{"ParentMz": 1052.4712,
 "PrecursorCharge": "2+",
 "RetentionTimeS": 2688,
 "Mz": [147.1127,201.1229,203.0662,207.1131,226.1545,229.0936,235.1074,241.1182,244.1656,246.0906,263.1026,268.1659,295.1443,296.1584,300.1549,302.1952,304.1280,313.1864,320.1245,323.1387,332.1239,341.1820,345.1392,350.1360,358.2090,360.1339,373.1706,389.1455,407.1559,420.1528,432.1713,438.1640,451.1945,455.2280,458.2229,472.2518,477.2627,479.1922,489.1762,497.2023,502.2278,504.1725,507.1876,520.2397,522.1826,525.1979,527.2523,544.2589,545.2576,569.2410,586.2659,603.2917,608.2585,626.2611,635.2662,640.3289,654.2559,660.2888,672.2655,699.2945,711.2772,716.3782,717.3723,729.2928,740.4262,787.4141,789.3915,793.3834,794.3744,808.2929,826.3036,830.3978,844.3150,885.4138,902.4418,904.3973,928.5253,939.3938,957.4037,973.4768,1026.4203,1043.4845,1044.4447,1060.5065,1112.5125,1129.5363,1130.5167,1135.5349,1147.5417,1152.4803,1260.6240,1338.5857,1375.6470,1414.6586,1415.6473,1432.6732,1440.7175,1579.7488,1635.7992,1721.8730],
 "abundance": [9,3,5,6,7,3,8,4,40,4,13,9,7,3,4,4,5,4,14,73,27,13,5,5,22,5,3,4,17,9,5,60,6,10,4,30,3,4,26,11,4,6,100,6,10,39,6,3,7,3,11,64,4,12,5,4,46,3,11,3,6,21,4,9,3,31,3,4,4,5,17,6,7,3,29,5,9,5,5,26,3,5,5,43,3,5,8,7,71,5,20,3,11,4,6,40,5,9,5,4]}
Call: [Formyl]-FFDSFGDLSSADAIMNNPK
Confidence in the match: likely
Peak annotations: 147.11 = y1; 201.12 = internal LS; 203.07 = internal DS; 207.11 = internal SF-CO; 226.15 = y2-H2O; 229.09 = internal NN; 235.11 = internal SF; 244.17 = y2; 246.09 = internal MN; 263.10 = internal FD; 295.14 = a2; 300.15 = internal DAI; 320.12 = internal FGD; 323.14 = b2; 332.12 = internal FDS-H2O; 341.18 = y3-NH3; 345.14 = internal SADA; 350.14 = internal FDS; 358.21 = y3; 360.13 = internal MNN; 373.17 = internal GDLS; 407.16 = internal DSFG; 420.15 = b3-H2O; 438.16 = b3; 455.23 = y4-NH3; 472.25 = y4; 497.20 = a4; 507.19 = b4-H2O; 525.20 = b4; 586.27 = y5-NH3; 603.29 = y5; 654.26 = b5-H2O; 672.27 = b5; 711.28 = b6-H2O; 716.38 = y6; 729.29 = b6; 787.41 = y7; 826.30 = b7-H2O; 844.32 = b7; 885.41 = y8-NH3; 902.44 = y8; 939.39 = b8-H2O; 957.40 = b8; 973.48 = y9; 1026.42 = b9-H2O; 1060.51 = y10; 1129.54 = y11-H2O; 1130.52 = y11-NH3; 1147.54 = y11; 1260.62 = y12; 1375.65 = y13; 1414.66 = y14-H2O; 1415.65 = y14-NH3; 1432.67 = y14; 1579.75 = y15

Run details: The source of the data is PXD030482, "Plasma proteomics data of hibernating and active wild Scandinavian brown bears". In terms of species, the sample is from Ursus arctos arctos. Conditions of this sample: material: blood plasma (EDTA); extract: 50K MWCO filter permeate. Enzymatic digestion was performed using trypsin. Note that the data were acquired on Q Exactive HF with HCD fragmentation.